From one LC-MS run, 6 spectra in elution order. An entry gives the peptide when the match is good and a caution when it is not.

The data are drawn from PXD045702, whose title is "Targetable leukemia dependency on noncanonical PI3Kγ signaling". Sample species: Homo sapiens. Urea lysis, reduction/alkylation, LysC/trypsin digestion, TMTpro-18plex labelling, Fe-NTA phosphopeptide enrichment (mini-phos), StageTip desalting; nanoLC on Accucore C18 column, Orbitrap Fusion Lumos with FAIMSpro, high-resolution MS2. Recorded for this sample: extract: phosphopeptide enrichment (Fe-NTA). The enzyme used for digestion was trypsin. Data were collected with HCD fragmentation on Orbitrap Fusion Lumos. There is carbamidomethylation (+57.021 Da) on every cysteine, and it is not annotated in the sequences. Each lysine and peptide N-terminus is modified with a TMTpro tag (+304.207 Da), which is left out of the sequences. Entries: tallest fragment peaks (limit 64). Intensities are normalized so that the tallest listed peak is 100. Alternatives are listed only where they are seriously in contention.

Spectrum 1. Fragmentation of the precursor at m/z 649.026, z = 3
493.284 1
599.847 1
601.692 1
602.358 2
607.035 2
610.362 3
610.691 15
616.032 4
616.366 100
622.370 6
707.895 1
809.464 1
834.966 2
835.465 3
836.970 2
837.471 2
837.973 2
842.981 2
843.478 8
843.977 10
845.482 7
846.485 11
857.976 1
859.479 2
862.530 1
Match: S(+79.97)RGQNRPTNVK (possible, 60%); other (possible, 40%)
Interpreted peaks: 616.37 parent-H3PO4^3; 622.37 y8-NH3^2; 862.53 y5; 493.28 b6-H3PO4^2

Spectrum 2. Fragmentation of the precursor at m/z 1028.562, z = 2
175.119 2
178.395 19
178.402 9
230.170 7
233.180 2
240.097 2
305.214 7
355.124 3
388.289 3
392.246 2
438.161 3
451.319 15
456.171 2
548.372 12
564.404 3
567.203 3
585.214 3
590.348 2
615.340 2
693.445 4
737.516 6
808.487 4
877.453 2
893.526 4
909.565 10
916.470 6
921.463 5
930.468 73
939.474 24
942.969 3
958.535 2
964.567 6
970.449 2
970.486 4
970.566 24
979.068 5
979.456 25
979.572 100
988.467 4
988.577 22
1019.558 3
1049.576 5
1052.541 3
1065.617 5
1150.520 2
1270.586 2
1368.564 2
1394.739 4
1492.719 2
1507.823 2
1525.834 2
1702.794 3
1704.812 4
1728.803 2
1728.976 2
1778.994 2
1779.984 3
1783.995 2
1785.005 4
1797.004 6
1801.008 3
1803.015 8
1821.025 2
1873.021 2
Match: KGDSS(+79.97)AEELK (possible, 60%); KGDS(+79.97)SAEELK (unlikely, 35%)
The fragments leave the site open.
Interpreted peaks under the best match: 979.57 parent-H3PO4^2; 451.32 y1; 909.57 b3; 305.21 whole tag; 737.52 b1; 1049.58 y7-H3PO4; 1065.62 b5-H3PO4; 893.53 y5; 1394.74 b8-H3PO4; 693.45 y3; 564.40 y2; 1019.56 parent-H2O^2; 1492.72 b8; 1507.82 b9-H3PO4

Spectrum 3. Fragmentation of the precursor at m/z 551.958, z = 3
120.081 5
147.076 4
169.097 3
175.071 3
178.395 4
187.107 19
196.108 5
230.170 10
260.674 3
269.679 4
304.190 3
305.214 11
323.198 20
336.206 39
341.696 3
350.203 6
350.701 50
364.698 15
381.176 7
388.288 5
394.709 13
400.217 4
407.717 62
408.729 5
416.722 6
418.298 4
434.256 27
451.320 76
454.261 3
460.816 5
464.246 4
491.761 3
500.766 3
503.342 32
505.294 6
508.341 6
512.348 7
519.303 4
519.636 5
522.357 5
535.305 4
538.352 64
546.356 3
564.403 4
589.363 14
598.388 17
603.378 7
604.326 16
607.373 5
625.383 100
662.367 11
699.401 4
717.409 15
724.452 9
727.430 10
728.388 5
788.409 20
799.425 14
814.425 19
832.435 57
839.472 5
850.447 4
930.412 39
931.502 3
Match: ETS(+79.97)LDVSSK (confident, 98%)
Interpreted peaks: 625.38 y3; 451.32 y1; 538.35 y2; 832.44 b5-H3PO4; 930.41 b5; 434.26 b1; 187.11 internal VS; 604.33 b3-H3PO4; 717.41 b4-H3PO4; 305.21 whole tag; 724.45 y4; 839.47 y5; 607.37 y3-H2O; 519.64 parent-H3PO4^3+i; 535.31 b2; 269.68 y2^2; 147.08 internal SS-CO; 519.30 parent-H3PO4^3; 931.50 b6-H3PO4; 169.10 internal VS-H2O; 175.07 internal SS; 260.67 y2-H2O^2; 304.19 y3-H2O^2

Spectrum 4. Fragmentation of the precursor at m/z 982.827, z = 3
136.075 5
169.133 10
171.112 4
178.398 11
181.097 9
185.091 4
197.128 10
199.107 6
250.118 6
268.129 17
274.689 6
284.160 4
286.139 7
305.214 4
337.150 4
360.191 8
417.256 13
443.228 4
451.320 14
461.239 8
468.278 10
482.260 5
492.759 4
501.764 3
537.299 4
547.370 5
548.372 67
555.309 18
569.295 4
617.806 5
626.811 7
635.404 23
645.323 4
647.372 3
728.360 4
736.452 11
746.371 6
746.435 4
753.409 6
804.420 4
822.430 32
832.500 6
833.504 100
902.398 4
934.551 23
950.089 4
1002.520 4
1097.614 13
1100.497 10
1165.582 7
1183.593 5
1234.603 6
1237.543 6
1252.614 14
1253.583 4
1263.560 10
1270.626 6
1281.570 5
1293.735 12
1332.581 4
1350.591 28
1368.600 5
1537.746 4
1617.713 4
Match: YSPTS(+79.97)PTYSPTSPVYTPTSPK (confident, 98%)
Interpreted peaks: 833.50 y5; 548.37 y2; 822.43 b5-H3PO4; 1350.59 b9-H2O; 934.55 y6; 635.40 y3; 555.31 b2; 268.13 internal SPT-H2O; 451.32 y1; 1097.61 y7; 417.26 y5^2; 1293.74 y9; 736.45 y4; 1263.56 b8-H2O; 169.13 internal PV-CO; 468.28 b1; 197.13 internal PV; 1100.50 b7-H2O; 181.10 internal PT-H2O; 461.24 internal PVYT; 360.19 internal PVY; 286.14 internal SPT; 1270.63 b9-H3PO4; 199.11 internal PT; 753.41 b4; 274.69 y2^2; 482.26 internal PTSPV; 1183.59 b8-H3PO4; 136.08 Y immonium; 1281.57 b8; 1368.60 b9; 171.11 internal PT-CO; 1253.58 a8; 284.16 internal SPV; 645.32 internal PTSPVY; 537.30 b2-H2O; 902.40 b5-H2O; 185.09 internal SP; 305.21 whole tag; 647.37 y9^2

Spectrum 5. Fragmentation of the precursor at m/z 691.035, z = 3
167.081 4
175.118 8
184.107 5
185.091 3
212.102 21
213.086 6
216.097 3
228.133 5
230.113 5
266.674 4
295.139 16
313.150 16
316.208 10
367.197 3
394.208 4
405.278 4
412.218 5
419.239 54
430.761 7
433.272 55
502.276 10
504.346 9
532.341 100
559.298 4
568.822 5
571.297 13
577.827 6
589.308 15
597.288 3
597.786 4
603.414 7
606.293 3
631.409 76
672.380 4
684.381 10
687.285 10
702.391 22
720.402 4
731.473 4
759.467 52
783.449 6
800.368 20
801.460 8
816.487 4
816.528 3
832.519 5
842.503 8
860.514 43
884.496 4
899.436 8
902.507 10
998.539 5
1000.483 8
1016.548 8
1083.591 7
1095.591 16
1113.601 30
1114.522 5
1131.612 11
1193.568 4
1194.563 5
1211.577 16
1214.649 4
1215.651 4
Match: QVVQTPNTVLST(+79.97)PFR (probable, 95%)
Interpreted peaks: 532.34 b2; 631.41 b3; 433.27 b1; 419.24 y3; 759.47 b4; 860.51 b5; 1113.60 y10-H3PO4; 702.39 y6-H3PO4; 212.10 internal PN; 800.37 y6; 1211.58 y10; 313.15 internal TPN; 295.14 internal TPN-H2O; 589.31 y5-H3PO4; 502.28 y4-H3PO4; 902.51 y8-H3PO4; 687.29 y5; 504.35 a2; 1000.48 y8; 899.44 y7; 175.12 y1; 842.50 b5-H2O; 801.46 y7-H3PO4; 1016.55 y9-H3PO4; 603.41 a3; 1194.56 y10-NH3; 230.11 internal QT; 184.11 internal PN-CO; 228.13 internal VQ; 1114.52 y9; 832.52 a5; 412.22 internal PNTV; 731.47 a4; 405.28 a1; 1215.65 y11-H3PO4+i; 1193.57 y10-H2O; 597.79 y10-H2O^2+i; 1214.65 y11-H3PO4; 606.29 y10^2; 597.29 y10-H2O^2; 216.10 internal NT

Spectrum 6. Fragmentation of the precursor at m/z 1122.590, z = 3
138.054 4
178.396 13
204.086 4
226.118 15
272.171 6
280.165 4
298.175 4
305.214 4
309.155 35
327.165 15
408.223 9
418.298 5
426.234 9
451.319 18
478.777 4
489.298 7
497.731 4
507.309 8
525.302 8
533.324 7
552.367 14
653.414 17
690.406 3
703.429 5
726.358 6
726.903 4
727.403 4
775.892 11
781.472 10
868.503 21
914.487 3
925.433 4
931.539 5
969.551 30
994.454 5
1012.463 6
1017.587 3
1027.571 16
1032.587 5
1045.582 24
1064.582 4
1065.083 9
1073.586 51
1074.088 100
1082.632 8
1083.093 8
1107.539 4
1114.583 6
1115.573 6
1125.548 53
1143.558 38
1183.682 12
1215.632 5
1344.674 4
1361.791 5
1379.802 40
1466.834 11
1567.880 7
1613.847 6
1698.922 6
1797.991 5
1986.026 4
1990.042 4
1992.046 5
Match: TTPS(+79.97)ATSLPQTVVMTSPVTLTSQTTK (likely, 75%); TTPSAT(+79.97)SLPQTVVMTSPVTLTSQTTK (unlikely, 10%); other (unlikely, 15%)
The fragments leave the site open.
Interpreted peaks under the best match: 1125.55 b8-H2O; 1379.80 y10; 1143.56 b8; 309.16 internal PQT-H2O; 969.55 y6; 1045.58 b8-H3PO4; 868.50 y5; 451.32 y1; 653.41 y3; 327.17 internal PQT; 226.12 internal PQ; 552.37 y2; 1183.68 y8; 1466.83 y11; 781.47 y4; 426.23 internal SLPQ; 507.31 b2; 525.30 internal PQTVV; 1082.63 y7; 489.30 b2-H2O; 1567.88 y12; 1698.92 y13; 1012.46 b7-H2O; 1361.79 y10-H2O; 1797.99 y14; 305.21 whole tag; 925.43 b6-H2O; 298.18 internal SLP; 280.17 internal SLP-H2O; 690.41 y10^2